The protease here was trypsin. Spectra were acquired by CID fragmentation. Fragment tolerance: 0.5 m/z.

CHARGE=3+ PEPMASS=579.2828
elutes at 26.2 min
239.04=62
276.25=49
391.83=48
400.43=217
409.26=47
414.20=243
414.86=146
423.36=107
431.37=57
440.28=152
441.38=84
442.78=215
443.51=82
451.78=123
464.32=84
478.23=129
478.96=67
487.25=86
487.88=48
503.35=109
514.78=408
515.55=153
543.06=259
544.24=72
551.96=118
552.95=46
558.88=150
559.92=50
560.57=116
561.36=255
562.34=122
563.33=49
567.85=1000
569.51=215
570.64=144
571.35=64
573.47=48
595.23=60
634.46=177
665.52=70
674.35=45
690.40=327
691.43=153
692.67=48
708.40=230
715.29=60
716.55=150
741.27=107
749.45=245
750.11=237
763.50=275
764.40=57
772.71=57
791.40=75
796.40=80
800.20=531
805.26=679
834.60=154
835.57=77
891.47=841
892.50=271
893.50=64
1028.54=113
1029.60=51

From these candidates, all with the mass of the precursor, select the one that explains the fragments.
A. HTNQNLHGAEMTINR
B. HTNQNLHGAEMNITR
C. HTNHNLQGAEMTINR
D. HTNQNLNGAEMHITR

B

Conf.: 99%
Assignments: 891.47 -> y8, 800.20 -> y14 2+, 514.78 -> y9 2+, 690.40 -> b6-H2O, 763.50 -> y6, 892.50 -> y8 M+1, 543.06 -> b10-H2O 2+, 749.45 -> y13 2+, 708.40 -> b6, 442.78 -> b8-H2O 2+, 634.46 -> y5, 834.60 -> y7, 451.78 -> b8 2+, 551.96 -> b10 2+, 1028.54 -> y9, 503.35 -> y4, 423.36 -> b7 2+, 487.25 -> b9 2+, 464.32 -> b4-NH3, 835.57 -> y7 M+1, 665.52 -> b12-H2O 2+, 571.35 -> y10 2+, 595.23 -> b5, 764.40 -> y6 M+1, 1029.60 -> y9 M+1, 276.25 -> y2, 674.35 -> b12 2+